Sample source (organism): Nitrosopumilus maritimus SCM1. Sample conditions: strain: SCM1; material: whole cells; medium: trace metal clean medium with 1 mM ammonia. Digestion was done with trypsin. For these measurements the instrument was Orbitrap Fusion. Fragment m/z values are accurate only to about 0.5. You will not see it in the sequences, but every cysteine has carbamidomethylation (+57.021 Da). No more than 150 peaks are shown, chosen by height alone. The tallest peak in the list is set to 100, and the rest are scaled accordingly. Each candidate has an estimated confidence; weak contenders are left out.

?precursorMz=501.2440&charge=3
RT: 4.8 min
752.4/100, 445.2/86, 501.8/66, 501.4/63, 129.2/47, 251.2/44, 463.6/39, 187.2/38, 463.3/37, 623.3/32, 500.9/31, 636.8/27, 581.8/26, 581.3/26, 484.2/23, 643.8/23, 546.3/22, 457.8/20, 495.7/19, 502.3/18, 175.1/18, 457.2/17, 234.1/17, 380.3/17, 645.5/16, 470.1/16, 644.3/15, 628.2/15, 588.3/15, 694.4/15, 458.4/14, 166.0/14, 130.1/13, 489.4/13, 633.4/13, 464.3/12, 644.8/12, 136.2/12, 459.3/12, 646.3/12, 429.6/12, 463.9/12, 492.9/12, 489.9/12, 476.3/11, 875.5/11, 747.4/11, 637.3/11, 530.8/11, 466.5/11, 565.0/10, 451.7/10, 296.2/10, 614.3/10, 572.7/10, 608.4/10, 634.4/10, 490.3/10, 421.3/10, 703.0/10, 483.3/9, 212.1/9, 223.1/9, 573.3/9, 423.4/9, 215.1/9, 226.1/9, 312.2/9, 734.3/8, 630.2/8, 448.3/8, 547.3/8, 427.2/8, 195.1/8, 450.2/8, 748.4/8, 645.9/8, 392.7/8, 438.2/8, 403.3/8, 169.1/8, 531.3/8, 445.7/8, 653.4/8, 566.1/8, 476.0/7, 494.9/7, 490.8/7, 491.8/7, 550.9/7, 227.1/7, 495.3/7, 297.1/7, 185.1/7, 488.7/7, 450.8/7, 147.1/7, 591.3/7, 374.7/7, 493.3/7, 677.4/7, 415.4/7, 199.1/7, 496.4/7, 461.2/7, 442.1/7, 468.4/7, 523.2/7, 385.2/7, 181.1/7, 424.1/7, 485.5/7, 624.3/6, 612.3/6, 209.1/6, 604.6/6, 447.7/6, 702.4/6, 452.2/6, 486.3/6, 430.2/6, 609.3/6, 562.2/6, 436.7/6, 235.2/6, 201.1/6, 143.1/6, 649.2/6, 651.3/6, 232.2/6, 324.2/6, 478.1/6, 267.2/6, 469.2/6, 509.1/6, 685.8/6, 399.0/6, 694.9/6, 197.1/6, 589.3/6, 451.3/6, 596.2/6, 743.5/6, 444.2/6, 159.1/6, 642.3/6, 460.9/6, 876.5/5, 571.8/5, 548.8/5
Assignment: NPETGKQNSSFHR - good
Modified residues: none; Formula: C62H96N22O22; Mass error: +2.1 ppm; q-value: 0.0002; Measured neutral mass: 1500.710 Da; Residues whose order the peaks leave open: G5-K6, S10-F11
Matched peaks:
  175.1 y1
  312.2 y2
  546.3 y4
  633.4 y5
  747.4 y6
  875.5 y7
  438.2 y7++
  530.8 y9++
  581.3 y10++
  694.4 y12++
  463.6 y12+++
  212.1 b2
  547.3 y4 iso1
  876.5 y7 iso1